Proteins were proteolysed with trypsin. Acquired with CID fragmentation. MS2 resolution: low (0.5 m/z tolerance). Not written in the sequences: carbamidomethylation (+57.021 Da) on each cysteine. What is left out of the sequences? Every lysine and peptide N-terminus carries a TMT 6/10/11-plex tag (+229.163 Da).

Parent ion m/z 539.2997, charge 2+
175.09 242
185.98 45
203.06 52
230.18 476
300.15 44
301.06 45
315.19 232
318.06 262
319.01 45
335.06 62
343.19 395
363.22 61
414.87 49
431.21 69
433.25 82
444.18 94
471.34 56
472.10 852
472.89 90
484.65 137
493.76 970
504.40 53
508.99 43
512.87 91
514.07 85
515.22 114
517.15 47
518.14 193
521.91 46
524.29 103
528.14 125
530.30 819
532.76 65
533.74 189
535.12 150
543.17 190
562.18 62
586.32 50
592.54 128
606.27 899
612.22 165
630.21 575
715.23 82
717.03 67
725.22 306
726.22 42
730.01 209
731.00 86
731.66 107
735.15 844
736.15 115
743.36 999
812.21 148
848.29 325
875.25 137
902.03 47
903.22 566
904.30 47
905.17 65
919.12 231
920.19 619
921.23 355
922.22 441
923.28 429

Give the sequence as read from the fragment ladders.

The precursor at m/z 539.2997, charge 2+, has a neutral mass of 1076.585 Da.

From the C-terminus, the y series, with water plus one proton (19.018) as its origin:
y1 175.09: +156.07 = R
y2 335.06: +159.97 = C(+57.02)
y4 535.12: +200.06 = a gap that fits A + E, or L/I + S, or T + V (order open)
y5 606.27: +71.15 = A
y6 735.15: +128.88 = E
Taking the last y ion from MH+ leaves 342.44 = L/I with the terminal +229.16

b series, read from the N-terminus, beginning at a proton (1.007):
b1 343.19: +342.18 = L/I with the terminal +229.16
b2 472.10: +128.91 = E
b3 543.17: +71.07 = A
b4 630.21: +87.04 = S
b5 743.36: +113.15 = L/I
b6 903.22: +159.86 = C(+57.02)
The whole peptide (MH+ - H2O) lies 156.36 above the last b ion, matching R

IEASLCR, calculated mass 1076.585 Da, is the peptide that was matched. The steps do not tell L from I, so the letters chosen there are not shown by the ladders.

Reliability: 99%
Peak annotations:
175.09 y1
335.06 y2
535.12 y4
606.27 y5
735.15 y6
343.19 b1
472.10 b2
543.17 b3
630.21 b4
743.36 b5
903.22 b6
318.06 y2-NH3
431.21 y3-NH3
517.15 y4-H2O
518.14 y4-NH3
612.22 b4-H2O
725.22 b5-H2O
315.19 a1
444.18 a2
515.22 a3
530.30 parent-H2O 2+
726.22 b5-H2O isotope
736.15 y6 isotope
904.30 b6 isotope